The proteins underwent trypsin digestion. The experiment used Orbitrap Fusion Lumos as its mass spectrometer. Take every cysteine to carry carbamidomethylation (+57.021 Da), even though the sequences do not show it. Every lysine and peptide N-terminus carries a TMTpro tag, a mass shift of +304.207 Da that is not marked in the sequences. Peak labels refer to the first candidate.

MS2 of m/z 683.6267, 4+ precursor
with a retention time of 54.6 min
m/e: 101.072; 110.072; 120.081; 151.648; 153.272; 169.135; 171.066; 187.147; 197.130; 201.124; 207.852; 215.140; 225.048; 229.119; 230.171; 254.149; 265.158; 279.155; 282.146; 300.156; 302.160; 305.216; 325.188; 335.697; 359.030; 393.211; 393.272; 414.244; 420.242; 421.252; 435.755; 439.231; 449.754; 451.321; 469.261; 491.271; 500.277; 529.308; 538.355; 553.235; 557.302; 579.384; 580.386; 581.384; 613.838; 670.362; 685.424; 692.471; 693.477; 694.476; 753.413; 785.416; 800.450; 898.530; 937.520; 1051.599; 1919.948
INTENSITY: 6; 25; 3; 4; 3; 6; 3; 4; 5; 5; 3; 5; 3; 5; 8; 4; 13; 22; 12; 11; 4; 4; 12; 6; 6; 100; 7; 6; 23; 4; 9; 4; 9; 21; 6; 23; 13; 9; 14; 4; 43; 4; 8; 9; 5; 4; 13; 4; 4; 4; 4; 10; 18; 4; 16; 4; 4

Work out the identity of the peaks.
393.211 b4++, 557.302 b2+, 110.072 immonium H, 491.271 b6-H2O++, 420.242 b1+, 279.155 b2++, 451.321 y1+, 800.450 y4+, 937.520 y5+, 538.355 y2+, 685.424 y3+, 500.277 b6++, 325.188 internal INP, 785.416 b4+, 449.754 b5++, 529.308 a2+, 101.072 immonium Q, 335.697 b3++, 169.135 internal PV-CO, 469.261 y5++, 613.838 b8++, 215.140 internal IT, 201.124 internal ID-CO, 229.119 internal ID, 197.130 internal PV, 305.216 intact tag, 753.413 y10++, 187.147 internal IT-CO, 439.231 internal NPVQ, 120.081 immonium F

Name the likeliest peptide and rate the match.
  DHIDITINPVQMLHDFSK: very high, 99%

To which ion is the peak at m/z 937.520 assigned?
Ion: y5+. m/z: 937.520. Corresponds to the last 5 residues (HDFSK), charge 1+.

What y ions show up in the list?
y1, y2, y3, y4, y5 and y10.